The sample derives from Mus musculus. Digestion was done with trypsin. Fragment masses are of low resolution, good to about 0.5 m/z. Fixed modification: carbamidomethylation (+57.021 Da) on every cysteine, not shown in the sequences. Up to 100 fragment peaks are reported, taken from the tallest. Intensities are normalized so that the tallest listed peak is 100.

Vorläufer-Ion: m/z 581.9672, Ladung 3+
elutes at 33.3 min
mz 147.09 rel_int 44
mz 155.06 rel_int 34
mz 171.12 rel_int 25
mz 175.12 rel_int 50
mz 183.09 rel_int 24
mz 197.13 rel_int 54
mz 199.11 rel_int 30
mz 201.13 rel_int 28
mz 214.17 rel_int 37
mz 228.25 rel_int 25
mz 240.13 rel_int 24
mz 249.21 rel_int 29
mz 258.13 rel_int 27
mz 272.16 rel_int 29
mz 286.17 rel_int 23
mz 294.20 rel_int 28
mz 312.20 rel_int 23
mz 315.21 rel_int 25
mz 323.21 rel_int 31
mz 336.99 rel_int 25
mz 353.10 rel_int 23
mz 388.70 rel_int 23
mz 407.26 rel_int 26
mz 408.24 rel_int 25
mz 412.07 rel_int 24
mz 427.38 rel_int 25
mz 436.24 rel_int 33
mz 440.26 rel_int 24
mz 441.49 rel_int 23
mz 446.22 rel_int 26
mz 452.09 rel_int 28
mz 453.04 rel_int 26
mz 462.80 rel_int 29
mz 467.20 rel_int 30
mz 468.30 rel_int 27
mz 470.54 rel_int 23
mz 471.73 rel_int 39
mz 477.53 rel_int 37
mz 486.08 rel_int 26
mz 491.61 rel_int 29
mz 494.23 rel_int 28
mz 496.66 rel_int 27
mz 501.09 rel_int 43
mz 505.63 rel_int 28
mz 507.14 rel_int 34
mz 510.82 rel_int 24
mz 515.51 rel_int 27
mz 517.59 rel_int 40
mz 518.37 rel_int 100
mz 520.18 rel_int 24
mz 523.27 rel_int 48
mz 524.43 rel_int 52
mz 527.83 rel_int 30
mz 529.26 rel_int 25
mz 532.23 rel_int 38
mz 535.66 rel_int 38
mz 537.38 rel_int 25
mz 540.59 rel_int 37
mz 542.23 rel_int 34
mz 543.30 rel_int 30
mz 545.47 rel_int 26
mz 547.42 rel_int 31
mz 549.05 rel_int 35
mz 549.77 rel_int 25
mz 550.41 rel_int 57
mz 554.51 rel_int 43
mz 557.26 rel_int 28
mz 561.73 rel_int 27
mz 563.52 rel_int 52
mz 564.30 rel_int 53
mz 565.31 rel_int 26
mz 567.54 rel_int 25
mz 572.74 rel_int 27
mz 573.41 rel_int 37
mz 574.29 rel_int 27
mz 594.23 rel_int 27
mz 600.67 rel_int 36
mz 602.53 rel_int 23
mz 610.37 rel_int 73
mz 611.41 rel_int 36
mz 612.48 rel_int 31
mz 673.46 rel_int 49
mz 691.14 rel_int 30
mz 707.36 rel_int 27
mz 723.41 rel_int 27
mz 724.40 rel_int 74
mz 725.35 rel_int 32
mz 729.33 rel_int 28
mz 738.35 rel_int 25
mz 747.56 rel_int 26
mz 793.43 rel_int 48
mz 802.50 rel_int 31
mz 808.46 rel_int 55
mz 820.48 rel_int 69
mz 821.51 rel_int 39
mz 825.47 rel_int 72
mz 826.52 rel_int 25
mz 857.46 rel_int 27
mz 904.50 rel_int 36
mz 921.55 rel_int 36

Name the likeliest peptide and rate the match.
{"KVLGSSTFVTNSSSSSR": 0.99}

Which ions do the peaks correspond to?
175.12 → y1
228.25 → b2
436.24 → y4
462.80 → y9++
510.82 → b10++
523.27 → y5
610.37 → y6
673.46 → b7
707.36 → y7-NH3
724.40 → y7
725.35 → y7 13C
808.46 → y16++
820.48 → b8
821.51 → b8 13C
825.47 → y8
826.52 → y8 13C

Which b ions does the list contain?
b2, b7, b8 and b10.